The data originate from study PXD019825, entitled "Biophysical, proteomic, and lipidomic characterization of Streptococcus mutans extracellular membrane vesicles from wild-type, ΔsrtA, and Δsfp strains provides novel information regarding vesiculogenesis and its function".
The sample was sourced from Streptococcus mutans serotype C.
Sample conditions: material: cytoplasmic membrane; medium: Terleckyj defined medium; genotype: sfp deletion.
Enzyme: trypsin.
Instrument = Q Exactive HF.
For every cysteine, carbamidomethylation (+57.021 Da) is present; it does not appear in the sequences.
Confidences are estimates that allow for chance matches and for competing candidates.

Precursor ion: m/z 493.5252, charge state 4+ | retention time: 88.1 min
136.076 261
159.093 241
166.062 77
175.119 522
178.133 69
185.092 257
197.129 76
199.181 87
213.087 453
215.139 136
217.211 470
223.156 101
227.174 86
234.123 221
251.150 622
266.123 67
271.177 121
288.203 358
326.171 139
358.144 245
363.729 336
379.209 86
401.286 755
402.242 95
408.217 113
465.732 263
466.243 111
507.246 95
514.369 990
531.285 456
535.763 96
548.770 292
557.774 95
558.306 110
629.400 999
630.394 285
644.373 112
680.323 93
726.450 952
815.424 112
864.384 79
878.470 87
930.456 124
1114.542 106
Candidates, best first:
  LHLGHAWDTTLPDIIIR (0.99)
Elemental formula: C91H143N25O24
Monoisotopic mass: 1970.0738 Da
Cleavages seen: 9 of 16
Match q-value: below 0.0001
Taxon: Streptococcus mutans
Measured neutral mass: 1970.072 Da
Residues whose order the peaks leave open: L1-H2, L3-W7, T9-L11
Fragment assignments: 629.400: y5+ | 514.369: y4+ | 726.450: y6+ | 401.286: y3+ | 251.150: b2+ | 175.119: y1+ | 213.087: int. PD | 288.203: y2+ | 363.729: y6++ | 465.732: b8++ | 185.092: int. PD-CO | 159.093: imm(W) | 326.171: int. LPD | 215.139: int. TL | 930.456: b8+ | 271.177: y2-NH3+ | 408.217: b7++ | 815.424: b7+ | 1114.542: b10-H2O+ | 223.156: a2+ | 507.246: b9-H2O++ | 557.774: b10-H2O++ | 199.181: int. II-CO | 227.174: int. II | 379.209: int. LGHA | 197.129: int. TL-H2O | 266.123: int. GHA